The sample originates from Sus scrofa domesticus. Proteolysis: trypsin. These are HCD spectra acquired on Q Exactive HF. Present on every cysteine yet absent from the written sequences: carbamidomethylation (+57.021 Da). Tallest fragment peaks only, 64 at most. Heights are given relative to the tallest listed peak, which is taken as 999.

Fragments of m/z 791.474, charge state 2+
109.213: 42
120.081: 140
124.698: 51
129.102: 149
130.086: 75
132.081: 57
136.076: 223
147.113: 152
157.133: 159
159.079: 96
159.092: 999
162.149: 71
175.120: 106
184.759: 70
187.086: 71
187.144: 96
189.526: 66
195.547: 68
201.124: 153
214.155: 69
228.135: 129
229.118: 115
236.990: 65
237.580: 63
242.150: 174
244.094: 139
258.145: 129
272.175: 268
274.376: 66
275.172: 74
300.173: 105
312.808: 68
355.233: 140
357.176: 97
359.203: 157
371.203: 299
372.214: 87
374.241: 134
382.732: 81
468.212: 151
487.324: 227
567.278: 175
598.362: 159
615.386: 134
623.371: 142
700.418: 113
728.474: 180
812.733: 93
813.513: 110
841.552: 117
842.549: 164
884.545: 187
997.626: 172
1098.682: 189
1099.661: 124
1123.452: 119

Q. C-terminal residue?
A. Lysine, i.e. K.

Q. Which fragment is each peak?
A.
147.113 y1 +K
275.172 y2 +Q
374.241 y3 +V
487.324 y4 +L
615.386 y5 +Q
728.474 y6 +L
841.552 y7 +L
129.102 y1-H2O
130.086 y1-NH3
258.145 y2-NH3
598.362 y5-NH3
157.133 a2
355.233 int QLL
159.092 immonium W

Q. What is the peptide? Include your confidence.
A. ALWLEQLLQLVQK
P(correct): 99%